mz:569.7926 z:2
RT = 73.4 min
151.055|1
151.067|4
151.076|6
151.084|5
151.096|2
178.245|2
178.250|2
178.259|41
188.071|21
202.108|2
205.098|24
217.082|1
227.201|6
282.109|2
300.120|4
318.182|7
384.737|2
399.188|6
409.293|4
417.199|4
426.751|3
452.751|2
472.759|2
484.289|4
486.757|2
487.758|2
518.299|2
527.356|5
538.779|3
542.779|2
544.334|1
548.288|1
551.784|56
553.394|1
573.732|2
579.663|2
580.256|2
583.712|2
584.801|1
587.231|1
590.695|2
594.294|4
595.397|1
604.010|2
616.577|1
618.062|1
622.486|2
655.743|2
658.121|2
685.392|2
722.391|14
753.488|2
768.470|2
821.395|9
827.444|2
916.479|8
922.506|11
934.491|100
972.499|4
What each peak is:
205.098: y1
217.082: b2
300.120: b3-18
318.182: y2
399.188: b4-18
417.199: b4
452.751: y7-18(2+)
518.299: internal KFEI
594.294: y4
722.391: y5
916.479: b8-18
922.506: y7
934.491: b8
First choice: DTTVKFEIW [99%]
Formula: C54H79N11O16 | Precursor error: +0.0 ppm | Explained intensity: 45% | Bond coverage: 5 of 8 | Neutral mass: 1137.571 Da | Order taken from the database: D1-T2, T3-V4, F6-E7

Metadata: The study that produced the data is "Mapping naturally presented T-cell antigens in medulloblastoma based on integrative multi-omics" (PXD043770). The sample material stems from Homo sapiens. Sample conditions: material: brain tumor tissue; clinical group: medulloblastoma; extract: HLA class I immunoprecipitation (W6/32). Take into account that no protease digestion was applied to these peptides. Acquired on Orbitrap Fusion Lumos with CID.